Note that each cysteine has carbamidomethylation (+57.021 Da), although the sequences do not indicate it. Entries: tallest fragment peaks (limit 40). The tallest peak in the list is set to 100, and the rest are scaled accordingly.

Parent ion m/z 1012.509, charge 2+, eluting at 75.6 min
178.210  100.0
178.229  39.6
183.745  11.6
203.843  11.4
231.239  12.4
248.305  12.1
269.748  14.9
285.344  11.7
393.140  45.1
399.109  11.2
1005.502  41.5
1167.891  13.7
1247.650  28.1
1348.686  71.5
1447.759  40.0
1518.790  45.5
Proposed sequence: YNDIAVTK[GG]SSWEELVR, 90%
Modifications: a diglycine remnant of ubiquitin on K8; Calculated monoisotopic mass: 2023.0011 Da; Matched intensity: 53%; Bond coverage: 6 of 15; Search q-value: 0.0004; Source protein: Ubiquitin carboxyl-terminal hydrolase 25 (USP25, Q9UHP3); Protein's organism: Homo sapiens; Neutral mass: 2023.003 Da; Residues whose order the peaks leave open: Y1-D3, S9-R16
Annotated peaks: 393.140 is b3, 1005.502 is y8, 1247.650 is y9, 1348.686 is y10, 1447.759 is y11, 1518.790 is y12

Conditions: Sampled organism(s): Homo sapiens. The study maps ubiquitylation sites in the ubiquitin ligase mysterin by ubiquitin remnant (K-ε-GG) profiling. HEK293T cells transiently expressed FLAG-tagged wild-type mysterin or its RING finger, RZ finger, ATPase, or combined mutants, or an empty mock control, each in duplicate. Sample conditions: strain: HEK293T; material: cells; genotype: mysterin RZ finger mutant (H4509A) overexpression; extract: K-ε-GG ubiquitin remnant peptide enrichment. Proteins were cut into peptides with trypsin. The mass spectrometer used was Orbitrap Fusion Lumos, with HCD as the fragmentation method.